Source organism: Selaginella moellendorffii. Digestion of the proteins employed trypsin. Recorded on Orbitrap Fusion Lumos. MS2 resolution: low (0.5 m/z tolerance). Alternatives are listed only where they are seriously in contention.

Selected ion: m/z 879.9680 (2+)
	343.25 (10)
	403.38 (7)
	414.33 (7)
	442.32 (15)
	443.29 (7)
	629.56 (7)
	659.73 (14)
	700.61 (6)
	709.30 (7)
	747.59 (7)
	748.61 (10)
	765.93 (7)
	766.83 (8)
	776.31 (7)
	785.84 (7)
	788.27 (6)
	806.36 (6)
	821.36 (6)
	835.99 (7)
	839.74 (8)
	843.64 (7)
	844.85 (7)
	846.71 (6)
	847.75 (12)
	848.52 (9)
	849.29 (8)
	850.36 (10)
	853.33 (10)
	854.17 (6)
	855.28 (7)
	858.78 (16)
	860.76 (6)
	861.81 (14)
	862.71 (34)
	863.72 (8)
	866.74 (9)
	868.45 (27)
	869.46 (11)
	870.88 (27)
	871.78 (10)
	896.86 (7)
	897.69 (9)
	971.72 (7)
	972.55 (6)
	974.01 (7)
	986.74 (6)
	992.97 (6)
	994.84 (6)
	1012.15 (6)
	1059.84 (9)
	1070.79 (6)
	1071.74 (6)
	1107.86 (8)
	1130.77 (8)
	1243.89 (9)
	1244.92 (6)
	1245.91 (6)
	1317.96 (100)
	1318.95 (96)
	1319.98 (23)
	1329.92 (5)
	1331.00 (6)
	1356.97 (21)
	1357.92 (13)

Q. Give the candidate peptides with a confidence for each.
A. DLNVPLDEYALIQQK (confidence 99%)

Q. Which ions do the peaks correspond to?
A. 403.38 [y3 +QQK]; 629.56 [y5 +LI]; 700.61 [y6 +A]; 863.72 [y7 +Y]; 1107.86 [y9 +DE]; 1317.96 [y11 +PL]; 659.73 [y11++]; 709.30 [y12++ +V]; 343.25 [b3 +DLN]; 442.32 [b4 +V]; 1059.84 [b9]; 1130.77 [b10 +A]; 1243.89 [b11 +L]; 1356.97 [b12 +I]; 846.71 [y7-NH3]; 1244.92 [b11 isotope]; 1318.95 [y11 isotope]; 1357.92 [b12 isotope]

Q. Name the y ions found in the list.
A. y3, y5, y6, y7, y9, y11 and y12.